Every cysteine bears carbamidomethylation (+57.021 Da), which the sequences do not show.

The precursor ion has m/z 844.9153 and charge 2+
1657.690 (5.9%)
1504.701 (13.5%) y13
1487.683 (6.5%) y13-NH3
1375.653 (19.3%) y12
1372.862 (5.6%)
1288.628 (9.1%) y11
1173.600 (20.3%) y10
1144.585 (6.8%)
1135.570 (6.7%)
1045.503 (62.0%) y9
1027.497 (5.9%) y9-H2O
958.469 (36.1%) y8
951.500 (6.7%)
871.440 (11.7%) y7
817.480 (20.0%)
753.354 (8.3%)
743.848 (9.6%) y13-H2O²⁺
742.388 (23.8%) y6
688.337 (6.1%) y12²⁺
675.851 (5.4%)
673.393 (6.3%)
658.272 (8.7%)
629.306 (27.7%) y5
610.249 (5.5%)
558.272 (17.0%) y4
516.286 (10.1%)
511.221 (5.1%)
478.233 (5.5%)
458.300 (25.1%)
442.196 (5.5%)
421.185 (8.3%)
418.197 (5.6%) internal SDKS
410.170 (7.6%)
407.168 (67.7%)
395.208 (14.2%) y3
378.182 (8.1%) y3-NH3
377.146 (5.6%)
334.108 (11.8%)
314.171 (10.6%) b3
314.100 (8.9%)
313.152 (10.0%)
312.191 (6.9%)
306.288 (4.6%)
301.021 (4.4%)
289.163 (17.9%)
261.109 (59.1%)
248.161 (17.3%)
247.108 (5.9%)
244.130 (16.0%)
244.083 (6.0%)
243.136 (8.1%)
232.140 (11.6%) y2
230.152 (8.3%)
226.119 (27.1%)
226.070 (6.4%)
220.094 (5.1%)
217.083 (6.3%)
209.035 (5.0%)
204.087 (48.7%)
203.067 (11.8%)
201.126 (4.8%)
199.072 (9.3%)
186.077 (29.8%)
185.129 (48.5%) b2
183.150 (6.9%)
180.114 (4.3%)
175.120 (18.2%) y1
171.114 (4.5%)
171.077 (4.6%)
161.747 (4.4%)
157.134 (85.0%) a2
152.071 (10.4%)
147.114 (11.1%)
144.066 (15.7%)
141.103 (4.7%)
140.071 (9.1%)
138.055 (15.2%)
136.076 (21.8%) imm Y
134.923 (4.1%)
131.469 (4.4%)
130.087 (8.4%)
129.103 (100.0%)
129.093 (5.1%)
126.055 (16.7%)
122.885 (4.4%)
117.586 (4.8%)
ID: AIESDKSSEIAYYGR
P(correct): 99%
Modified residues: none
Calculated monoisotopic mass: 1687.8053 Da
Explained intensity: 38%
Cleavages seen: 13 of 14
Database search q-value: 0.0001

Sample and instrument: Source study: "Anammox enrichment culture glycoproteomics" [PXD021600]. The study's record names Candidatus Kuenenia stuttgartensis and Candidatus Brocadia sapporoensis. The protease used was trypsin. MS instrument: Q Exactive | fragmentation: HCD.